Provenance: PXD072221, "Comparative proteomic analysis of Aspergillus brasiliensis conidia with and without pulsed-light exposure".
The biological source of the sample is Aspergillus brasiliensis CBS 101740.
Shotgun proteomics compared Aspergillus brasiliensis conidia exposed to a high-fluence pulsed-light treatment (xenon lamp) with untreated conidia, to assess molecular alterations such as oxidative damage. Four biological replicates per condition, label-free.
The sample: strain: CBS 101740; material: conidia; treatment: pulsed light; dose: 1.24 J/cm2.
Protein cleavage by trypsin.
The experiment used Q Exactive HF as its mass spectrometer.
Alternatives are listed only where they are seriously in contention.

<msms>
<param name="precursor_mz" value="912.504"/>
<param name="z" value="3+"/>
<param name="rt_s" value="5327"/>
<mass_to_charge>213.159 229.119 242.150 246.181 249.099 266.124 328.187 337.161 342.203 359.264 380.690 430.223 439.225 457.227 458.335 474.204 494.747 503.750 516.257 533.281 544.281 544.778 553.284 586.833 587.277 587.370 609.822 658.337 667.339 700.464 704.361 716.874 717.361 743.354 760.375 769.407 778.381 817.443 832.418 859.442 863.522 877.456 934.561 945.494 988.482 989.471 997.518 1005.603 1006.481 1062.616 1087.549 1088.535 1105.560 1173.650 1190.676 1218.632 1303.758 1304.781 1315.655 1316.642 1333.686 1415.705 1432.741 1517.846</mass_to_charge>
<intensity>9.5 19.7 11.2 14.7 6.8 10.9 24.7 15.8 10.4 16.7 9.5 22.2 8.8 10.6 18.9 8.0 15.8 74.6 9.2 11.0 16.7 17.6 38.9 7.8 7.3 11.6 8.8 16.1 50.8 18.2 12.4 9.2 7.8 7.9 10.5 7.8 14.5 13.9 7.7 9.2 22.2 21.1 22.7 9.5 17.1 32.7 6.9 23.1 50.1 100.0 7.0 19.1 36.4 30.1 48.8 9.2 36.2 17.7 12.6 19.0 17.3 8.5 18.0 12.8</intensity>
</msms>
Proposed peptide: QHAPVSGTVEVIDVIQGAAYLEVLVK [secure]
Elemental formula: C124H203N31O38; Bond coverage: 20 of 25; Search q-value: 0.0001; Precursor neutral mass: 2734.490 Da; Stretches of unproven order: Q1-H2, P4-V5, S6-T8, V25-K26
Matched peaks: 246.181 y(2), 359.264 y(3), 458.335 y(4), 587.370 y(5), 700.464 y(6), 863.522 y(7), 934.561 y(8), 1005.603 y(9), 1062.616 y(10), 1190.676 y(11), 1303.758 y(12), 1517.846 y(14), 266.124 b(2), 337.161 b(3), 533.281 b(5), 778.381 b(8), 877.456 b(9), 439.225 b(9)^2+, 1006.481 b(10), 503.750 b(10)^2+, 1105.560 b(11), 553.284 b(11)^2+, 1218.632 b(12), 609.822 b(12)^2+, 1333.686 b(13), 667.339 b(13)^2+, 1432.741 b(14), 716.874 b(14)^2+, 1173.650 y(11)-17, 586.833 y(11)-18^2+, 249.099 b(2)-17, 516.257 b(5)-17, 760.375 b(8)-18, 380.690 b(8)-18^2+, 859.442 b(9)-18, 430.223 b(9)-18^2+, 988.482 b(10)-18, 989.471 b(10)-17, 494.747 b(10)-18^2+, 1087.549 b(11)-18, 1088.535 b(11)-17, 544.281 b(11)-18^2+, 544.778 b(11)-17^2+, 1315.655 b(13)-18, 1316.642 b(13)-17, 658.337 b(13)-18^2+, 1415.705 b(14)-17, 213.159 VI internal, 229.119 VE internal, 242.150 IQ internal, 328.187 VEV internal, 342.203 EVI internal, 457.227 EVID internal